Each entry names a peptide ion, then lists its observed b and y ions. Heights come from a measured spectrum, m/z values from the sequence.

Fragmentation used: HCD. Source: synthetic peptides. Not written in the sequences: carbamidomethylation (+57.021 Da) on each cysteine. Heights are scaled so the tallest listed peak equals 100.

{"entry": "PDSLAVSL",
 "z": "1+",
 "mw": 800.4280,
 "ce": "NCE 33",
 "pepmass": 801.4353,
 "peaks": [[213.087,29,"b2+"],[219.134,7,"y2+"],[300.119,77,"b3+"],[318.202,2,"y3+"],[413.203,35,"b4+"],[484.240,100,"b5+"],[583.309,26,"b6+"],[670.341,5,"b7+"]]}

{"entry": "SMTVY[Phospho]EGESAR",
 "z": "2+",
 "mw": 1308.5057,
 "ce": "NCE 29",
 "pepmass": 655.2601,
 "peaks": [[175.119,5,"y1+"],[219.080,19,"b2+"],[246.156,2,"y2+"],[320.127,19,"b3+"],[333.188,7,"y3+"],[462.231,3,"y4+"],[495.700,17,"y8++"],[519.252,20,"y5+"],[546.224,28,"y9++"],[648.295,27,"y6+"],[891.324,100,"y7+"],[990.393,36,"y8+"],[1091.441,43,"y9+"]]}

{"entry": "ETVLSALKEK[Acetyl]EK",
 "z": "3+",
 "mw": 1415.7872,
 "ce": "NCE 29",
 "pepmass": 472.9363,
 "peaks": [[147.113,4,"y1+"],[231.098,2,"b2+"],[276.155,2,"y2+"],[352.203,4,"y5++"],[408.745,10,"y6++"],[444.263,17,"y7++"],[446.261,4,"y3+"],[487.779,100,"y8++"],[544.322,87,"y9++"],[575.304,11,"y4+"],[593.856,25,"y10++"],[644.380,4,"y11++"],[703.398,14,"y5+"],[816.483,7,"y6+"],[887.520,5,"y7+"],[974.552,8,"y8+"]]}

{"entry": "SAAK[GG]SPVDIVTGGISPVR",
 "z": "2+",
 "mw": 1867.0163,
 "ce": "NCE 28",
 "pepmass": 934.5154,
 "peaks": [[159.076,2,"b2+"],[175.119,2,"y1+"],[230.114,3,"b3+"],[371.240,6,"y3+"],[458.272,10,"y4+"],[472.251,26,"b4+"],[559.283,33,"b5+"],[571.356,1,"y5+"],[628.378,3,"y6+"],[655.377,3,"y13++"],[656.336,1,"b6+"],[685.399,11,"y7+"],[698.893,3,"y14++"],[755.405,5,"b7+"],[786.447,20,"y8+"],[819.962,12,"y15++"],[855.481,14,"y16++"],[870.432,4,"b8+"],[885.515,18,"y9+"],[890.999,1,"y17++"],[983.516,7,"b9+"],[998.599,14,"y10+"],[1082.584,7,"b10+"],[1113.626,18,"y11+"],[1183.632,3,"b11+"],[1212.695,4,"y12+"],[1309.747,100,"y13+"],[1396.779,66,"y14+"],[1410.759,3,"b14+"],[1497.791,2,"b15+"],[1638.917,1,"y15+"]]}

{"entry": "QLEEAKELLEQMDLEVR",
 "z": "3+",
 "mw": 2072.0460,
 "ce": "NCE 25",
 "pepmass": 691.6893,
 "peaks": [[175.119,21,"y1+"],[242.150,39,"b2+"],[274.187,30,"y2+"],[371.193,12,"b3+"],[381.694,9,"y6++"],[403.230,21,"y3+"],[445.724,9,"y7++"],[516.314,33,"y4+"],[566.787,9,"y9++"],[631.341,100,"y5+"],[656.343,9,"b11++"],[687.850,6,"y11++"],[751.898,12,"y12++"],[762.381,91,"y6+"],[787.416,24,"y13++"],[851.938,39,"y14++"],[890.440,76,"y7+"],[916.459,79,"y15++"],[941.494,15,"b8+"],[973.001,9,"y16++"],[1019.483,52,"y8+"],[1054.578,9,"b9+"],[1132.567,9,"y9+"]]}

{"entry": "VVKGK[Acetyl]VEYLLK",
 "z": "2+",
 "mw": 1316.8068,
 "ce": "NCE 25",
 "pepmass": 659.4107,
 "peaks": [[147.113,8,"y1+"],[199.144,8,"b2+"],[260.197,7,"y2+"],[327.239,3,"b3+"],[373.281,2,"y3+"],[473.274,2,"b8++"],[529.816,3,"b9++"],[536.344,7,"y4+"],[554.366,5,"b5+"],[560.342,100,"y9++"],[586.358,1,"b10++"],[609.876,19,"y10++"],[653.434,4,"b6+"],[665.387,5,"y5+"],[764.455,6,"y6+"],[782.477,4,"b7+"],[934.561,4,"y7+"],[945.540,3,"b8+"],[991.582,43,"y8+"],[1058.625,8,"b9+"],[1119.677,20,"y9+"],[1171.708,10,"b10+"]]}

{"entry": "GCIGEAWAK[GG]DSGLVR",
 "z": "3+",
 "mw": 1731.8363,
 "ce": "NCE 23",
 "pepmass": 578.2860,
 "peaks": [[175.119,3,"y1+"],[218.059,46,"b2+"],[274.187,2,"y2+"],[331.143,11,"b3+"],[387.271,1,"y3+"],[388.165,2,"b4+"],[444.293,7,"y4+"],[444.749,13,"y7++"],[480.267,12,"y8++"],[517.208,2,"b5+"],[531.325,9,"y5+"],[544.253,2,"b9++"],[573.307,13,"y9++"],[588.245,3,"b6+"],[601.767,2,"b10++"],[608.825,13,"y10++"],[645.283,1,"b11++"],[646.352,16,"y6+"],[673.347,8,"y11++"],[701.857,100,"y12++"],[758.399,92,"y13++"],[774.324,3,"b7+"],[845.361,3,"b8+"],[888.490,5,"y7+"],[959.527,6,"y8+"],[1145.606,2,"y9+"]]}

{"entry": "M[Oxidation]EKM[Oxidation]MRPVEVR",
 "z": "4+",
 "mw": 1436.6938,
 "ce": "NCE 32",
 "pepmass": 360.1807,
 "peaks": [[175.119,71,"y1+"],[274.187,100,"y2+"],[277.085,1,"b2+"],[296.169,1,"y7+++"],[300.179,4,"y5++"],[378.230,15,"y6++"],[387.879,3,"y9+++"],[403.230,45,"y3+"],[405.180,2,"b3+"],[420.182,3,"b6++"],[443.750,20,"y7++"],[502.298,7,"y4+"],[517.268,10,"y8++"],[599.351,19,"y5+"]]}

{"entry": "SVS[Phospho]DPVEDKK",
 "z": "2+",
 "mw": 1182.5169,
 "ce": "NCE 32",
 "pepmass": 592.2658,
 "peaks": [[147.113,13,"y1+"],[187.108,4,"b2+"],[275.208,30,"y2+"],[354.106,2,"b3+"],[358.203,12,"y6++"],[390.235,10,"y3+"],[415.716,2,"y7++"],[469.133,1,"b4+"],[519.277,10,"y4+"],[618.346,5,"y5+"],[715.398,100,"y6+"],[830.425,13,"y7+"],[997.424,10,"y8+"],[1037.419,1,"b9+"]]}

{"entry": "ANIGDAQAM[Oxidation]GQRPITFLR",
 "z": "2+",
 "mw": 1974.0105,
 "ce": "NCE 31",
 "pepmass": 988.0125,
 "peaks": [[175.119,71,"y1+"],[186.087,43,"b2+"],[746.456,57,"y6+"],[752.906,100,"y13++"]]}

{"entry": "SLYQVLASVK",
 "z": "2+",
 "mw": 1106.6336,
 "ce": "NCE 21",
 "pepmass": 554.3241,
 "peaks": [[147.113,6,"y1+"],[201.123,50,"b2+"],[246.181,2,"y2+"],[333.213,14,"y3+"],[364.187,15,"b3+"],[372.734,1,"y7++"],[404.250,17,"y4+"],[454.266,100,"y8++"],[492.245,8,"b4+"],[510.808,5,"y9++"],[517.334,21,"y5+"],[591.314,8,"b5+"],[616.403,27,"y6+"],[704.398,5,"b6+"],[744.461,31,"y7+"],[775.435,4,"b7+"],[907.525,57,"y8+"]]}